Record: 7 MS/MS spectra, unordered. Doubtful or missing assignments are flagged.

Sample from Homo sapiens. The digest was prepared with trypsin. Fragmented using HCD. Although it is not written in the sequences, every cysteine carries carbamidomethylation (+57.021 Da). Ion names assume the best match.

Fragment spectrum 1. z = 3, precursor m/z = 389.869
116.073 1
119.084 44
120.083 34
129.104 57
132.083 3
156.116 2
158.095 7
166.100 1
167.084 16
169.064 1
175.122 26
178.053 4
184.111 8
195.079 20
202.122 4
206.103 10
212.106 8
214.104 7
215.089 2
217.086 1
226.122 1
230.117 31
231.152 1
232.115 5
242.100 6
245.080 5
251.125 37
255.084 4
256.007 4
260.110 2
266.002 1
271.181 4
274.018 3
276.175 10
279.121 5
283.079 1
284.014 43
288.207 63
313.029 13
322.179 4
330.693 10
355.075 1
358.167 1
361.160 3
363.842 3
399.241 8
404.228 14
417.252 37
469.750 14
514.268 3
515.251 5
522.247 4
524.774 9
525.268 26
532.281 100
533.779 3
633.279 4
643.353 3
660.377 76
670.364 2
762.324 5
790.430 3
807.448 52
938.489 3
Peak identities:
* 175.122 = y1
* 288.207 = y2
* 417.252 = y3
* 532.281 = y4
* 660.377 = y5
* 330.693 = y5²⁺
* 807.448 = y6
* 404.228 = y6²⁺
* 938.489 = y7
* 469.750 = y7²⁺
* 533.779 = y8²⁺
* 230.117 = b2
* 361.160 = b3
* 158.095 = y1-NH3
* 271.181 = y2-NH3
* 399.241 = y3-H2O
* 514.268 = y4-H2O
* 515.251 = y4-NH3
* 643.353 = y5-NH3
* 322.179 = y5-NH3²⁺
* 524.774 = y8-H2O²⁺
* 525.268 = y8-NH3²⁺
* 212.106 = b2-H2O
* 202.122 = a2
* 217.086 = internal-DE-CO
* 232.115 = internal-QM-CO
* 245.080 = internal-DE
* 251.125 = internal-MF-CO
* 260.110 = internal-QM
* 276.175 = internal-FK
* 279.121 = internal-MF
* 358.167 = internal-DEI
* 522.247 = internal-MFKD
* 120.083 = imm(F)
Candidate: TQMFKDEIR
Confidence: 99%
Calculated monoisotopic mass: 1166.5754 Da

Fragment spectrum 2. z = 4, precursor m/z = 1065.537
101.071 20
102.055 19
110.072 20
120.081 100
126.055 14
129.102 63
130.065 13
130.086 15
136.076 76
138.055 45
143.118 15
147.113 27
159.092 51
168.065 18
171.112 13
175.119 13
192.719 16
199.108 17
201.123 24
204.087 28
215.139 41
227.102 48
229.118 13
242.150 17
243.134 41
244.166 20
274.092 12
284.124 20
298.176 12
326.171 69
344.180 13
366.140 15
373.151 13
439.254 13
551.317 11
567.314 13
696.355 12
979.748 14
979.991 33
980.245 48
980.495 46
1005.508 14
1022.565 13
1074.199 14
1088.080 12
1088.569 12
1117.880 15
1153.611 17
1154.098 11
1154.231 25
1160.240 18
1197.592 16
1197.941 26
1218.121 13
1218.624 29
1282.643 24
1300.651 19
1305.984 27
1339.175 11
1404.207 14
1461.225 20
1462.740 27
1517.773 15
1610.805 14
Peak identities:
* 147.113 = y1
* 551.317 = y5
* 1022.565 = y17²⁺
* 1088.080 = y18²⁺
* 1153.611 = y19²⁺
* 1218.121 = y20²⁺
* 1282.643 = y21²⁺
* 1339.175 = y22²⁺
* 1461.225 = y24²⁺
* 1517.773 = y25²⁺
* 1610.805 = y26²⁺
* 1074.199 = y26³⁺
* 1197.592 = y29³⁺
* 1305.984 = y32³⁺
* 243.134 = b2
* 344.180 = b3
* 1117.880 = b27³⁺
* 129.102 = y1-H2O
* 130.086 = y1-NH3
* 326.171 = b3-H2O
* 102.055 = a1
* 215.139 = a2
* 171.112 = internal-TP-CO
* 199.108 = internal-TP
* 201.123 = internal-SL
* 227.102 = internal-PE
* 229.118 = internal-EV
* 242.150 = internal-LQ
* 439.254 = internal-PEVL
* 567.314 = internal-PEVLQ
* 696.355 = internal-PEVLQE
* 101.071 = imm(Q)
* 110.072 = imm(H)
* 120.081 = imm(F)
* 159.092 = imm(W)
* 1218.624 = y20²⁺ 13C
Candidate: ELTPEVLQEWLDELEEMMLVVHMPRFRIEDGFSLK
Confidence: 90%
Calculated monoisotopic mass: 4258.1153 Da

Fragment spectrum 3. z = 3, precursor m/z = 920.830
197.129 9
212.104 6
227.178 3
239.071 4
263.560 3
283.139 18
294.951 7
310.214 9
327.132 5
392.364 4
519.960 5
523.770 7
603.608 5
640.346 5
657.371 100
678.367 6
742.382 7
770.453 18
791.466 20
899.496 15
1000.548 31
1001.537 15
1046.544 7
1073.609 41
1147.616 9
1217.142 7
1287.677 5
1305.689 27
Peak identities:
* 657.371 = y6
* 770.453 = y7
* 899.496 = y8
* 1000.548 = y9
* 1147.616 = y10
* 1305.689 = y12
* 197.129 = b2
* 310.214 = b3
* 791.466 = b8
* 1073.609 = b11
* 640.346 = y6-NH3
* 1287.677 = y12-H2O
* 1217.142 = y24-NH3²⁺
* 212.104 = internal-PN
* 283.139 = internal-PGQ
Candidate: PVIPPVSTPGQPNAVGTFTEIPASNIR isolated at M+1
Confidence: 85%
Calculated monoisotopic mass: 2758.4654 Da

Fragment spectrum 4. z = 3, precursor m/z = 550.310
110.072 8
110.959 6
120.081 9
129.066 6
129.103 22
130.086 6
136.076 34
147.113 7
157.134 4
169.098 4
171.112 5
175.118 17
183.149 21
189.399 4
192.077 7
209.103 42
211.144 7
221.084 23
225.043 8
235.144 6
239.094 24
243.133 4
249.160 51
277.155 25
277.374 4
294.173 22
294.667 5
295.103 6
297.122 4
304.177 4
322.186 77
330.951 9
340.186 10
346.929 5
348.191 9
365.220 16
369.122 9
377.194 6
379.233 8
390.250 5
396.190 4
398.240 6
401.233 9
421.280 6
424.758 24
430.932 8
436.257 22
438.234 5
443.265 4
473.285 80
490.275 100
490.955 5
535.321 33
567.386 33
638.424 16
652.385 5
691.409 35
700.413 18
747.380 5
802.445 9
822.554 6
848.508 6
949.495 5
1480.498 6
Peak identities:
* 147.113 = y1
* 365.220 = y3
* 436.257 = y4
* 535.321 = y5
* 691.409 = y7
* 209.103 = b2
* 322.186 = b3
* 490.275 = b5
* 294.173 = b6²⁺
* 700.413 = b7
* 129.103 = y1-H2O
* 130.086 = y1-NH3
* 277.155 = y2-NH3
* 348.191 = y3-NH3
* 802.445 = y8-NH3
* 304.177 = b3-H2O
* 401.233 = b4-H2O
* 169.098 = internal-PA
* 171.112 = internal-VA
* 183.149 = internal-IP-CO
* 211.144 = internal-IP
* 243.133 = internal-LE
* 340.186 = internal-PLE
* 379.233 = internal-IPAP
* 110.072 = imm(H)
* 120.081 = imm(F)
Candidate: AHIPAPLEQGVVAAFK isolated at M+1
Confidence: 65%
Competing matches: AHIPAPLEQ(deam)GVVAAFK, 25%

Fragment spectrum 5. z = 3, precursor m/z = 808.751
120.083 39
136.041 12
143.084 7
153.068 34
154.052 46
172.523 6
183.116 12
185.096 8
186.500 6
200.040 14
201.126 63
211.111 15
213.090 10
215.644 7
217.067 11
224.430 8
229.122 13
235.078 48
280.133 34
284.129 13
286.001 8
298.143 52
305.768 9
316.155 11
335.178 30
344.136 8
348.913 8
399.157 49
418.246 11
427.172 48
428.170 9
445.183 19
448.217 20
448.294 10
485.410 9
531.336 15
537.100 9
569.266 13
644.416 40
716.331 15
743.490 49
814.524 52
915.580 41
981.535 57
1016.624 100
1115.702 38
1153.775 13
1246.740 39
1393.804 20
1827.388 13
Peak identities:
* 418.246 = y3
* 531.336 = y4
* 644.416 = y5
* 743.490 = y6
* 814.524 = y7
* 915.580 = y8
* 1016.624 = y9
* 1115.702 = y10
* 1246.740 = y11
* 1393.804 = y12
* 981.535 = y18²⁺
* 229.122 = b2
* 316.155 = b3
* 211.111 = b2-H2O
* 298.143 = b3-H2O
* 445.183 = b4-H2O
* 201.126 = a2
* 185.096 = internal-PD-CO
* 213.090 = internal-PD
* 217.067 = internal-SM(ox)-H2O
* 235.078 = internal-SM(ox)
* 284.129 = internal-PDA
* 399.157 = internal-PDAD
* 569.266 = internal-PDADGL
* 120.083 = imm(F)
Candidate: EVSM(ox)PDADGLFMVTTAVIIRDK
Confidence: 90%
Calculated monoisotopic mass: 2423.2076 Da

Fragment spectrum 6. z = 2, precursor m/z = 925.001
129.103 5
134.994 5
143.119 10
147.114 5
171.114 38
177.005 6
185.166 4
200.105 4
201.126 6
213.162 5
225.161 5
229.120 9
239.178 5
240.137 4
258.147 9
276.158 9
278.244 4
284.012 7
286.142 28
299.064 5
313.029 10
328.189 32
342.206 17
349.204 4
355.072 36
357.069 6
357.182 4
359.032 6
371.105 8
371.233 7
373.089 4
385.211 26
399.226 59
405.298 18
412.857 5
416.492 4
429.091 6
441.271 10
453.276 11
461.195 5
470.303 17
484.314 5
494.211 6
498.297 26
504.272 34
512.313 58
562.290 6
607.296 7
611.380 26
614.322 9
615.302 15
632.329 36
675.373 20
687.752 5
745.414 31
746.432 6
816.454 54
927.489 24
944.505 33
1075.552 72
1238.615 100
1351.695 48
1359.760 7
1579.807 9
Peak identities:
* 147.114 = y1
* 276.158 = y2
* 504.272 = y4
* 632.329 = y5
* 745.414 = y6
* 816.454 = y7
* 944.505 = y8
* 1075.552 = y9
* 1238.615 = y10
* 1351.695 = y11
* 1579.807 = y13
* 171.114 = b2
* 385.211 = b4
* 498.297 = b5
* 611.380 = b6
* 129.103 = y1-H2O
* 258.147 = y2-H2O
* 371.233 = y3-H2O
* 614.322 = y5-H2O
* 615.302 = y5-NH3
* 927.489 = y8-NH3
* 143.119 = a2
* 470.303 = a5
* 200.105 = internal-QA
* 201.126 = internal-DL-CO
* 229.120 = internal-DL
* 286.142 = internal-AVD
* 328.189 = internal-VDL
* 342.206 = internal-DLL
* 357.182 = internal-IQD
* 399.226 = internal-AVDL
* 441.271 = internal-VDLL
* 494.211 = internal-YMQA
Candidate: VAVDLLYMQAIQDIEK
Confidence: 99%
Calculated monoisotopic mass: 1847.9703 Da

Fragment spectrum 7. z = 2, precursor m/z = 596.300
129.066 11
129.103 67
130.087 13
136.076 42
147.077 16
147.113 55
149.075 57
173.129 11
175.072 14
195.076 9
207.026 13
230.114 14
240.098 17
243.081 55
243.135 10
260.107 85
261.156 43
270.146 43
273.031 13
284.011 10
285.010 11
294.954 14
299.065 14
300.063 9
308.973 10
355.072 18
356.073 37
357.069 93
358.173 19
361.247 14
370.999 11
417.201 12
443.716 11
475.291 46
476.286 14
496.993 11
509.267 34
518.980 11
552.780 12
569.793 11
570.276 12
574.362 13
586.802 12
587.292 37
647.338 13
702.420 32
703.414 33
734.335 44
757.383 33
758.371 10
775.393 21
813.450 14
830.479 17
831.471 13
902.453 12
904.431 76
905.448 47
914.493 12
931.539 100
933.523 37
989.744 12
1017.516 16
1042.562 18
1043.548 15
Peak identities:
* 147.113 = y1
* 361.247 = y3
* 475.291 = y4
* 574.362 = y5
* 702.420 = y6
* 830.479 = y7
* 260.107 = b2
* 129.103 = y1-H2O
* 130.087 = y1-NH3
* 813.450 = y7-NH3
* 914.493 = y8-NH3
* 1042.562 = y9-NH3
* 243.081 = b2-NH3
* 358.173 = internal-QTQ
Candidate: MQTQQVNTLK isolated at M+1
Confidence: 85%
Calculated monoisotopic mass: 1189.6125 Da